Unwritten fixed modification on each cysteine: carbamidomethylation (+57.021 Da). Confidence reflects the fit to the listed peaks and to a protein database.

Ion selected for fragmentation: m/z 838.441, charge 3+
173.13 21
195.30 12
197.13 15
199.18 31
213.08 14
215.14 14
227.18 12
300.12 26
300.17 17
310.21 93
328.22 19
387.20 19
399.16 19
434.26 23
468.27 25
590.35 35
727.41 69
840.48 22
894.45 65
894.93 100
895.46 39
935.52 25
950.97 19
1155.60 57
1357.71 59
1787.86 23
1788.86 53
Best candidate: LLTVWLPDSMTTWEIHGVSLSK (confidence 90%)
Mods: none
Theoretical neutral mass: 2512.3036 Da
Explained intensity: 66%
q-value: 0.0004
Protein match: Complement C4-B (C4b, P01029)
Protein positions: 792-813
Observed mass: 2512.301 Da
Order not fixed by the main ion series: V4-W5, P7-M10, W13-E14, G17-V18, S19-K22
Ions assigned: 434.26 = y(4) | 590.35 = y(6) | 727.41 = y(7) | 840.48 = y(8) | 1155.60 = y(10) | 1357.71 = y(12) | 1787.86 = y(16) | 894.45 = y(16)++ | 950.97 = y(17)++ | 227.18 = b(2) | 328.22 = b(3) | 310.21 = b(3)-H2O | 199.18 = a(2) | 197.13 = int. LT-H2O | 213.08 = int. PD | 215.14 = int. LT | 300.12 = int. PDS | 300.17 = int. WL

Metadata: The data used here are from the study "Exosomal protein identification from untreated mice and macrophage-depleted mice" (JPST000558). The sample was prepared from Mus musculus. The study asks which proteins on plasma-derived exosomes may relate to exosome clearance, which is delayed in mice lacking macrophages. Exosomes from the plasma of macrophage-depleted mice and of untreated control mice were compared by proteomics, with three samples per group. Conditions of this sample: material: plasma-derived exosomes; treatment: macrophage depletion. The peptides result from digestion with trypsin. Instrument | Q Exactive.